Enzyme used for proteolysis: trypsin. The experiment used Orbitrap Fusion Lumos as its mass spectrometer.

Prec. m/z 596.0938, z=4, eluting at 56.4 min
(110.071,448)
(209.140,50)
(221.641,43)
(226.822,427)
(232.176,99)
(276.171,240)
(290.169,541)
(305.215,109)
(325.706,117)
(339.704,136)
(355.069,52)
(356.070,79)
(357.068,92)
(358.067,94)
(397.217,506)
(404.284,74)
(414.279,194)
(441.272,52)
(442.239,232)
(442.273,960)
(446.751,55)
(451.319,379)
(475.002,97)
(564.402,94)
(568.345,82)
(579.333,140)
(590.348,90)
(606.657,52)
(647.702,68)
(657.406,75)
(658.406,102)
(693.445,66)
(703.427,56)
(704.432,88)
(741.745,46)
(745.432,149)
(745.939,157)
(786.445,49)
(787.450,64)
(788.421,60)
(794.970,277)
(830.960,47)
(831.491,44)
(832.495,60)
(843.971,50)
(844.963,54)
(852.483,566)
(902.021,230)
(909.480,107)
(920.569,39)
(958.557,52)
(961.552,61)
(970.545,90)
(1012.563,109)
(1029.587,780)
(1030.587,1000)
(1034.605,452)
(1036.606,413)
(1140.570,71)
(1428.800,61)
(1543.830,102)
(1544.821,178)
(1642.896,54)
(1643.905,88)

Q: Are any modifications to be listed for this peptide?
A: Yes. To report: a TMTpro tag on the N-terminus and a TMTpro tag on K15.

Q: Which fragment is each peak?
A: 451.319 (y_1), 564.402 (y_2), 693.445 (y_3), 920.569 (y_5), 745.432 (y_10++), 794.970 (y_11++), 852.483 (y_12++), 902.021 (y_13++), 970.545 (y_14++), 442.273 (b_1), 221.641 (b_1++), 579.333 (b_2), 290.169 (b_2++), 339.704 (b_3++), 397.217 (b_4++), 446.751 (b_5++), 788.421 (b_11++), 844.963 (b_12++), 909.480 (b_13++), 606.657 (b_13+++), 843.971 (y_12-NH3++), 414.279 (a_1), 110.071 (immonium H), 305.215 (cleaved tag), 745.939 (y_10++ isotope)

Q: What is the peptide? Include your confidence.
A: (tmtpro)-HHVDVGQIRDNLEIK(tmtpro) [very high, 99%]